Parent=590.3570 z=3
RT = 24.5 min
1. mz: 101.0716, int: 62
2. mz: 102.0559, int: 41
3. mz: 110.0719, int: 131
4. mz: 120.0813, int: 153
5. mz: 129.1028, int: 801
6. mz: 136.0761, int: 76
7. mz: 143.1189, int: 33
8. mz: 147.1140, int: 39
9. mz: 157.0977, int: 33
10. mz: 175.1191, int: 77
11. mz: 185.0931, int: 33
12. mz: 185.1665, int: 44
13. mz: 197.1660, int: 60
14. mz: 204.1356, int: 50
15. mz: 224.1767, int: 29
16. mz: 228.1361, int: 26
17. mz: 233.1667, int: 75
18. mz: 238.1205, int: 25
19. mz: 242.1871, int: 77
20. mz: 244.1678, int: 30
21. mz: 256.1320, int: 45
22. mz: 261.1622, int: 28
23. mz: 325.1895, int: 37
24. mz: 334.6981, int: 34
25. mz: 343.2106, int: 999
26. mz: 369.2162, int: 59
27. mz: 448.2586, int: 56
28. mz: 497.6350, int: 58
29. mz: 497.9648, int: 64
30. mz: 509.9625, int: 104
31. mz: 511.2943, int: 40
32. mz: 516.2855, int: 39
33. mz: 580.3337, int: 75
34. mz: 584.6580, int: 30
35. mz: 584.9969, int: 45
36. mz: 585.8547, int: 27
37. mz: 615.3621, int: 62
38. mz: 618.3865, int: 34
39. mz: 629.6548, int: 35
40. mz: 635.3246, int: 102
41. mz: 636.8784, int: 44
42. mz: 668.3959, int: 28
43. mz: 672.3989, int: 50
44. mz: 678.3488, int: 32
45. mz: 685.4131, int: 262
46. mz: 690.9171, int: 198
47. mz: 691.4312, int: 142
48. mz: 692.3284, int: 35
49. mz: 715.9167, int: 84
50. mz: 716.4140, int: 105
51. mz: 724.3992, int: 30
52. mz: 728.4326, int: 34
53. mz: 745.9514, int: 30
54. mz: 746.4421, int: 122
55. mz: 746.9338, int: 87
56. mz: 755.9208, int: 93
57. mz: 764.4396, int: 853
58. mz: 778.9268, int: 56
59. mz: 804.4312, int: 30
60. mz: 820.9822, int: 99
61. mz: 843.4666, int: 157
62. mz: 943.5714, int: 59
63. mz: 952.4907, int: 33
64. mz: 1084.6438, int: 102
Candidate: KLPSALFVIDPRKER [confident]
PTMs: none; Precursor error: +7.5 ppm; Intensity explained: 55%; Backbone bonds with an ion: 8 of 14; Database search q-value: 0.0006; Protein match: Small ribosomal subunit protein uS2 (rpsB, A0A8S0Y3Y4); Location: 156-170; Observed mass: 1768.049 Da; Order taken from the database: F7-D10, P11-E14
Interpreted peaks:
175.1191  y1
685.4131  y5
343.2106  y5²⁺
580.3337  y9²⁺
636.8784  y10²⁺
672.3989  y11²⁺
715.9167  y12²⁺
764.4396  y13²⁺
509.9625  y13³⁺
820.9822  y14²⁺
242.1871  b2
1084.6438  b10
334.6981  y5-NH3²⁺
448.2586  y7-H2O²⁺
755.9208  y13-NH3²⁺
224.1767  b2-H2O
157.0977  internal PS-CO
185.0931  internal PS
233.1667  internal LF-CO
238.1205  internal PSA-H2O
256.1320  internal PSA
261.1622  internal LF
369.2162  internal LPSA
516.2855  internal PSALF
102.0559  immonium E
120.0813  immonium F
716.4140  y12²⁺ isotope

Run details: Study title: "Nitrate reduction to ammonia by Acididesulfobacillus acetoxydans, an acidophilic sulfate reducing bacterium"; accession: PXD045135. The sample is from Acididesulfobacillus acetoxydans. Experimental condition: strain: DSM 29876; material: cells; medium: anoxic basal medium with glycerol and yeast extract; time: mid-exponential phase; treatment: sulfate as electron acceptor (20 mM sulfate). The digestion used trypsin. Fragmentation by HCD; spectra measured on Orbitrap Exploris 480.